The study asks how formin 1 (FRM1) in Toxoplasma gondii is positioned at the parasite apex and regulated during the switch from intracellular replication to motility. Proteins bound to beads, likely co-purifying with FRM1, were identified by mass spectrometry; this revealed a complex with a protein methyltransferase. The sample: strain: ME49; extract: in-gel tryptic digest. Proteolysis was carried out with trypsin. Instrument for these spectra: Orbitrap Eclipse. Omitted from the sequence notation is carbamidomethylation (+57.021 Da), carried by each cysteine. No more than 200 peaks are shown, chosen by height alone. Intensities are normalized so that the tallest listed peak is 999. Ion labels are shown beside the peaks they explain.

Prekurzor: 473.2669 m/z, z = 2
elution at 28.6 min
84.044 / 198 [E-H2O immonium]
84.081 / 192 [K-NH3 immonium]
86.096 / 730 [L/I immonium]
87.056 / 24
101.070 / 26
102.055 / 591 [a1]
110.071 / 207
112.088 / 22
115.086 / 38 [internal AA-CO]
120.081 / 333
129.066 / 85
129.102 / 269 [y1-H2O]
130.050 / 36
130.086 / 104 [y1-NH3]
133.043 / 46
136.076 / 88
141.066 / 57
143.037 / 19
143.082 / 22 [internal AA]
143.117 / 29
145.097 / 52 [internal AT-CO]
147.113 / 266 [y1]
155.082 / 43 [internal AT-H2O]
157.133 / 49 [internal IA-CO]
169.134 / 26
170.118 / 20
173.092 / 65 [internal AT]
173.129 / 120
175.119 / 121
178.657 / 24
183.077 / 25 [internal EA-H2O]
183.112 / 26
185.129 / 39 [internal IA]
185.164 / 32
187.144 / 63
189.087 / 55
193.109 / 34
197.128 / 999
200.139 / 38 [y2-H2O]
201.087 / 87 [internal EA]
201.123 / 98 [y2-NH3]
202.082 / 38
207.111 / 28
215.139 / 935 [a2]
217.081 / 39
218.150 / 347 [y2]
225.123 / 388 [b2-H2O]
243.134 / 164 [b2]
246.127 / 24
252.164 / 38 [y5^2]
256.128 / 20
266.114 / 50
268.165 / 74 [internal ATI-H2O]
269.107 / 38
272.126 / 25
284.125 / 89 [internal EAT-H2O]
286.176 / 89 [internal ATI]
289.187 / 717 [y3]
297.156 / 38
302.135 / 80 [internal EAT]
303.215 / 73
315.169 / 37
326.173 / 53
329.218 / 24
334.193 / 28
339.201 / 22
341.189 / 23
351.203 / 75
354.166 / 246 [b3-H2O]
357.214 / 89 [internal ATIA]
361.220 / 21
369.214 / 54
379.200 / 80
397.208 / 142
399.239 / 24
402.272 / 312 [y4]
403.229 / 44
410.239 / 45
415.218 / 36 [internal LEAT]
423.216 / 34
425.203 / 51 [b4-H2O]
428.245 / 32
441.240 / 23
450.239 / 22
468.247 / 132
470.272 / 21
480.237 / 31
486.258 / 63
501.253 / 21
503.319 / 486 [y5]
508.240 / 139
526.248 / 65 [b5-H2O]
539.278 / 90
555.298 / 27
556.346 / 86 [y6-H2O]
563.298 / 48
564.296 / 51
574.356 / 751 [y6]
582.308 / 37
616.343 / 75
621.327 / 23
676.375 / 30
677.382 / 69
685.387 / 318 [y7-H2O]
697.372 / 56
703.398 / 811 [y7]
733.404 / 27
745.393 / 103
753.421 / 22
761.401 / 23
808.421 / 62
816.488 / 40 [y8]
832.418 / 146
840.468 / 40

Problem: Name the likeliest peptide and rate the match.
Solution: ELEATIAAK
Certainty: confident, 99%

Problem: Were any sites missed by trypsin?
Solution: None present.

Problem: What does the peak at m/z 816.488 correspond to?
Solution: It is y8 at m/z 816.488: the last 8 residues (LEATIAAK), charge 1+.

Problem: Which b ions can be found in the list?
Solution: b2.